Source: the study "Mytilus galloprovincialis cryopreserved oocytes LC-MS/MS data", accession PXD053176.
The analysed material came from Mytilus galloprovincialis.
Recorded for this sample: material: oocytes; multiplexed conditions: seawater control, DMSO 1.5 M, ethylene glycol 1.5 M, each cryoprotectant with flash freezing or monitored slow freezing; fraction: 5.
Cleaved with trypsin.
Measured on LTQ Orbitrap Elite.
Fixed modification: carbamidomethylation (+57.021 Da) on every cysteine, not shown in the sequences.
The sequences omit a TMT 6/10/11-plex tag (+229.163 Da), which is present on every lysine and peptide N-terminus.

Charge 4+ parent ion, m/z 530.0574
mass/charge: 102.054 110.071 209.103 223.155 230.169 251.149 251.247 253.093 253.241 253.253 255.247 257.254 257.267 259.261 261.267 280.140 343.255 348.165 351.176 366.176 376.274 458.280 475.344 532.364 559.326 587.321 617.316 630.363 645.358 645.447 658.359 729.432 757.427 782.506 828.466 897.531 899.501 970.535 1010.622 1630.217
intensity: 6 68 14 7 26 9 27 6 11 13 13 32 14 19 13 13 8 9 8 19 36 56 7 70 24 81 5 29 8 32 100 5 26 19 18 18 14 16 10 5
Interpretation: LDEAVAAAHLDHLGVK
Estimated confidence: high, 99%
Theoretical neutral mass: 2116.2046 Da; Precursor error: -2.0 ppm; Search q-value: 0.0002; Protein match: Adenosylhomocysteinase (MGAL_10B091492, A0A8B6DSL8); Protein positions: 391-406; Observed mass: 2116.200 Da; Order taken from the database: none
Fragment assignments:
658.359 → b4+
587.321 → b3+
532.364 → y3+
110.071 → Imm-H
458.280 → b2+
376.274 → y1+
645.447 → y4+
630.363 → a4+
757.427 → b5+
230.169 → whole tag
559.326 → a3+
366.176 → int HLD
782.506 → y5+
828.466 → b6+
897.531 → y6+
970.535 → b8+
899.501 → b7+
209.103 → int AH
280.140 → int AAH
1010.622 → y7+
251.149 → int HL
351.176 → int AAAH
343.255 → b1+
475.344 → y2+
223.155 → int HL-CO
253.093 → int DH
102.054 → Imm-E
729.432 → a5+